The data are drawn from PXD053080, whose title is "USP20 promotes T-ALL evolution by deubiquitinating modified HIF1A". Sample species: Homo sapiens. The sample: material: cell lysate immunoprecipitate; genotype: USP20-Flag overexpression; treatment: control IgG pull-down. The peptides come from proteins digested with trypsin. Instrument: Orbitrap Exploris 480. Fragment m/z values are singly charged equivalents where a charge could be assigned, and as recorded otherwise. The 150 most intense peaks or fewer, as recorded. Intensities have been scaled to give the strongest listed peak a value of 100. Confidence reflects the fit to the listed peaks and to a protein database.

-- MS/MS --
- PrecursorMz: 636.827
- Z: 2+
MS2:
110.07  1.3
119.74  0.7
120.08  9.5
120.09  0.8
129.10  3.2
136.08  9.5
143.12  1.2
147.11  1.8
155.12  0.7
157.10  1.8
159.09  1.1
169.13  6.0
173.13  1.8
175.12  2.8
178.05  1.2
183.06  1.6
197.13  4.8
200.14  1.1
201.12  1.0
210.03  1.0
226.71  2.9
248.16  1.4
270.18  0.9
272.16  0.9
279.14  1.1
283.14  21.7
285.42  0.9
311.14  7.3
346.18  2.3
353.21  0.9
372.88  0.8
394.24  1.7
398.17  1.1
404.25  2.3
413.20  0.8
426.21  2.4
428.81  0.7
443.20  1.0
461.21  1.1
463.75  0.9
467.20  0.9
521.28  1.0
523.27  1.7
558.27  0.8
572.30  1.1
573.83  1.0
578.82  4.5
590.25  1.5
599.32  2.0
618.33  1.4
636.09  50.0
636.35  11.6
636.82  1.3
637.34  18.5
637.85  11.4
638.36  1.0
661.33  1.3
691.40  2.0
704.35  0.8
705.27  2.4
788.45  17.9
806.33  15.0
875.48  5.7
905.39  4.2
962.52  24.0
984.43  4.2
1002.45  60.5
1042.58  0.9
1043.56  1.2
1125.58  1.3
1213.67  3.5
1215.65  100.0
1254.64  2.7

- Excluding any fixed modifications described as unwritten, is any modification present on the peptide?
  No, none.

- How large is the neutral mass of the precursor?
  It is 1271.639 Da, since (m/z − 1.00728) × 2 gives that value.

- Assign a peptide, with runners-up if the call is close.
  FYSSPSTVGVTK
ID confidence: 99%

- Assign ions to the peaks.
  962.52 is y10, 283.14 is a2, 788.45 is y8, 120.08 is immonium F, 136.08 is immonium Y, 311.14 is b2, 875.48 is y9, 129.10 is y1-H2O, 404.25 is y4, 691.40 is y7, 147.11 is y1, 248.16 is y2, 636.82 is precursor 2+, 1125.58 is y11, 398.17 is b3

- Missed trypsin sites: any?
  Missed cleavages: none.